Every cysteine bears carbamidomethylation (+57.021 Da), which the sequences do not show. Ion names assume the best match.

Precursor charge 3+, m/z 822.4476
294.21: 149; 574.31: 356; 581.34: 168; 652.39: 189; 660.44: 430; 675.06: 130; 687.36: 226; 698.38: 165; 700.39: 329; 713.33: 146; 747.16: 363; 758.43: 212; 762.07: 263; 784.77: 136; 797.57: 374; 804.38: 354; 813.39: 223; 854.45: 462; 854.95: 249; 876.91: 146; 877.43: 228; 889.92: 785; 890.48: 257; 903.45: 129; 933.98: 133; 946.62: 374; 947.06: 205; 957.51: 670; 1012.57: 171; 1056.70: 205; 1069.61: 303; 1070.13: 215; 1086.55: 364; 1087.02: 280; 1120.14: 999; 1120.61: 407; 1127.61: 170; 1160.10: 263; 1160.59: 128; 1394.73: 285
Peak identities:
294.21  y2
574.31  b5
660.44  y6
675.06  y19³⁺
687.36  b6
698.38  y13²⁺
747.16  y21³⁺
758.43  b7
762.07  y14²⁺
784.77  y22³⁺
797.57  y7
854.45  y16²⁺
889.92  y17²⁺
903.45  b17²⁺
946.62  y18²⁺
957.51  y8
1056.70  y9
1069.61  y20²⁺
1086.55  b21²⁺
1120.14  y21²⁺
1127.61  y10
1160.10  b22²⁺
1394.73  y13
Candidates, best first:
* LITDMLAANKPVAAVCHGPIVFK: 99%
Modifications: only the fixed ones
Elemental formula: C112H185N29O29S2
Explained intensity: 67%
Neutral mass: 2464.321 Da
Order not fixed by the main ion series: A8-N9, P11-A13, G18-V21

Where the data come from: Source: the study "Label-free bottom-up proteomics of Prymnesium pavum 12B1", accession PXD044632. The biological source of the sample is Prymnesium parvum. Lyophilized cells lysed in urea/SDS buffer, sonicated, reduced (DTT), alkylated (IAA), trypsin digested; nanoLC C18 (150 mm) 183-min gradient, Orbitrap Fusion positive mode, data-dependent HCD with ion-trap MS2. The digestion used trypsin. Tandem mass spectra were obtained on Orbitrap Fusion by means of CID fragmentation. Fragments were measured at unit resolution, so match them within 0.5 m/z.